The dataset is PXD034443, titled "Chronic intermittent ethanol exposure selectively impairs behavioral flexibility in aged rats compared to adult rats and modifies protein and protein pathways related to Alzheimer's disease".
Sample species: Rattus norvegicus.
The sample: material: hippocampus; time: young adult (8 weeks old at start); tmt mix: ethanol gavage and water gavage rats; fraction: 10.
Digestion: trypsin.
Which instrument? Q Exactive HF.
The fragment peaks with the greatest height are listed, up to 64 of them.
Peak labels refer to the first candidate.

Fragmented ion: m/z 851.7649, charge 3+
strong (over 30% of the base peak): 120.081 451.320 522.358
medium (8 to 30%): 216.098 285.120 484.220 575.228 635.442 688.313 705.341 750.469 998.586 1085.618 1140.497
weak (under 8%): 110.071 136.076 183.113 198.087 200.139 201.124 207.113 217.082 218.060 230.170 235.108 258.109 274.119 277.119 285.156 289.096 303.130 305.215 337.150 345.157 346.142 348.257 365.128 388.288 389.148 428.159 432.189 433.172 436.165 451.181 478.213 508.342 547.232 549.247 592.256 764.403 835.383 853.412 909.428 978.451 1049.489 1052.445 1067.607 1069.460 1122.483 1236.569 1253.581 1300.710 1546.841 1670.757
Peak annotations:
  120.08 immonium F
  183.11 int IS-18
  198.09 int SQ-18
  200.14 a2
  201.12 int IS
  207.11 int SF-28
  216.10 int SQ
  217.08 int TD
  218.06 int GC[+57.0215]
  235.11 int SF
  285.12 int SQS-18
  285.16 b3
  289.10 int GC[+57.0215]A
  303.13 int SQS
  305.22 intact tag
  345.16 int C[+57.0215]AI
  365.13 int GC[+57.0215]F
  428.16 b4-17
  432.19 int C[+57.0215]AIS
  436.17 int FGC[+57.0215]A
  451.18 int SFTD
  451.32 y1
  478.21 int GC[+57.0215]FL
  522.36 y2
  575.23 b5-17
  592.26 b5
  635.44 y3
  688.31 b6-17
  705.34 b6
  750.47 y4
  835.38 b7-17
  909.43 b8
  998.59 y6
  1067.61 y7-18
  1069.46 b9
  1085.62 y7
  1122.48 b10-18
  1140.50 b10
  1253.58 b11
  1300.71 y9
Best candidate: QVGC[+57.0215]FLFGC[+57.0215]AISQSFTDIAK[+304.2071]
Chance of being right: 0.99
Runners-up: none
Mods: carbamidomethylation on C4, carbamidomethylation on C9 and a TMTpro tag on K20
Formula: C108[13C]7H178N26[15N]2O33S2
Monoisotopic mass: 2552.2728 Da
Precursor error: +0.0 ppm
Intensity explained: 81%
Bond coverage: 13 of 19
Measured neutral mass: 2552.273 Da
Order taken from the database: Q1-G3, C4-F5, F7-G8, S12-Q13, F15-T16